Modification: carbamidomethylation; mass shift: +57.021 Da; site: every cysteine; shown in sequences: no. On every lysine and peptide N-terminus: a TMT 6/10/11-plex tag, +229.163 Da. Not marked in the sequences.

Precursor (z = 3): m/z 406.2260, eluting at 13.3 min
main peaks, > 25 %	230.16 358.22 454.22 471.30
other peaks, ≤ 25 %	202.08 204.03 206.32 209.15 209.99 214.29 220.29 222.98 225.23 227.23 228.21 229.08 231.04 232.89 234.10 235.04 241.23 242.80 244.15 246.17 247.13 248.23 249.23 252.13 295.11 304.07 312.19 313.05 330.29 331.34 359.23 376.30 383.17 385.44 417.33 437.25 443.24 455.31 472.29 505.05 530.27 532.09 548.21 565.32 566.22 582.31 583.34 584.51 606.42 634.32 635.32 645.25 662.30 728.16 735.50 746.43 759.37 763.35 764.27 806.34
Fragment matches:
312.19 y2
383.17 y3
454.22 y4
583.34 y5
358.22 b1
471.30 b2
634.32 b3
763.35 b4
295.11 y2-NH3
437.25 y4-NH3
330.29 a1
443.24 a2
606.42 a3
359.23 b1 isotope
455.31 y4 isotope
472.29 b2 isotope
584.51 y5 isotope
635.32 b3 isotope
764.27 b4 isotope
Possible identities:
- QLYEAAHR, probability 99%
Elemental formula: C51[13C]4H86N15[15N]O15
Calculated monoisotopic mass: 1215.6563 Da
Matched intensity: 65%
Bonds covered: 6 of 7
Protein's organism: Mus musculus
Observed mass: 1215.656 Da
Residues whose order the peaks leave open: H7-R8

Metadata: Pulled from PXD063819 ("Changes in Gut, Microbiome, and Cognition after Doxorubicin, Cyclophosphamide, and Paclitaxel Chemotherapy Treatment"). The sample was sourced from Mus musculus. Protease used: trypsin. What were the spectra measured on? Orbitrap Eclipse. The fragment scans are low resolution (about ±0.5 m/z).